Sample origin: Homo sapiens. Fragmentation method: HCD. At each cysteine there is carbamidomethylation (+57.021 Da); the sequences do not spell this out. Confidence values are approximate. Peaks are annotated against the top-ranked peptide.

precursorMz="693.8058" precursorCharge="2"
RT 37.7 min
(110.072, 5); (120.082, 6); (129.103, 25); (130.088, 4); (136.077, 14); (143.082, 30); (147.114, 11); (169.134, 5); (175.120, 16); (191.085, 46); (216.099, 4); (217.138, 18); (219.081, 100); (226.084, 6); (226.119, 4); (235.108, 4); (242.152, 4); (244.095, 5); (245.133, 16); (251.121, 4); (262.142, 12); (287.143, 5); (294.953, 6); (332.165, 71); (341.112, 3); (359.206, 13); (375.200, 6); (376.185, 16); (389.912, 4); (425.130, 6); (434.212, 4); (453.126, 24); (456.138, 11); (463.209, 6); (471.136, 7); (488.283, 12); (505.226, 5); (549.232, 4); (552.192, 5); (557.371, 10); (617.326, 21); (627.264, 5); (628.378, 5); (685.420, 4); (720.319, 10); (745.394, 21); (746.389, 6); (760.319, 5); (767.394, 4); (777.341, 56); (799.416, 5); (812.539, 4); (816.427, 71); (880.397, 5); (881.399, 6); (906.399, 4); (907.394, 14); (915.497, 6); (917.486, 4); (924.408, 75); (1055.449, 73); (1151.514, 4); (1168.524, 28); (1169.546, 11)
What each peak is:
- F immonium, 120.082
- a2, 191.085
- int SQ, 216.099
- int MI-28, 217.138
- b2, 219.081
- int EN-18, 226.084
- int EN, 244.095
- int MI, 245.133
- y2, 262.142
- b3, 332.165
- y3, 376.185
- b4, 463.209
- y4, 505.226
- y6, 720.319
- y7-17, 760.319
- y7, 777.341
- y8-18, 906.399
- y8, 924.408
- y9, 1055.449
- y10-17, 1151.514
Leading candidate: SMIMFGSQENKD
Certainty: near certain, 99%
Runners-up: n/a
Calculated mass: 1385.5955 Da
Mass error: +1.1 ppm
Bonds covered: 8 of 11
Measured neutral mass: 1385.597 Da
Residues whose order the peaks leave open: S1-M2, S7-Q8, K11-D12